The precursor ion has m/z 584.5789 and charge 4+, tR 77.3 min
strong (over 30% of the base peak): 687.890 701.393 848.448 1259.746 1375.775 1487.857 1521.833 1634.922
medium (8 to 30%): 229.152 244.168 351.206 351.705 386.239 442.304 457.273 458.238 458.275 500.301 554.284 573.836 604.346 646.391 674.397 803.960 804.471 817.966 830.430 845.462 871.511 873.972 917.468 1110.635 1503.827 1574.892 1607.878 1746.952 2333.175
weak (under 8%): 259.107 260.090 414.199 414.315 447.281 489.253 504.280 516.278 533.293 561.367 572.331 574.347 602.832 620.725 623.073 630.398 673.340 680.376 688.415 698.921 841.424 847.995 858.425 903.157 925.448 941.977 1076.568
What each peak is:
- y2, 244.168
- y4, 386.239
- y5, 457.273
- y6, 604.346
- y7, 701.393
- y7 2+, 351.206
- y9, 871.511
- y10 2+, 500.301
- y11 2+, 573.836
- y12, 1259.746
- y13 2+, 687.890
- y14, 1487.857
- y15, 1574.892
- y16 2+, 845.462
- y17, 1746.952
- y17 2+, 873.972
- b4, 442.304
- b6, 646.391
- b8, 848.448
- b10, 1076.568
- b14, 1521.833
- b15, 1634.922
- b15 2+, 817.966
- b8-H2O, 830.430
- b14-H2O, 1503.827
- int. PFAAA, 458.238
- int. DIFK, 504.280
Ranked matches:
1) KLSLFGDSIDIFKGIPFAAAPK | 99%
Modifications: none; Formula: C112H175N25O29; Precursor error: -5.2 ppm; Bond coverage: 16 of 21; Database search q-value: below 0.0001; Protein: Bile salt-activated lipase (CEL, P30122); Position in protein: 37-58; Neutral mass: 2334.286 Da

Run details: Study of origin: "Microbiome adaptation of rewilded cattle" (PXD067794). The sample analysed here came from Bos taurus. The sample: material: feces; setting: rewilded free-ranging herd, forest and coastal foraging; extract: microbial cell protein, in-gel tryptic digest. Proteolytic enzyme: trypsin. Acquisition was done on timsTOF Pro.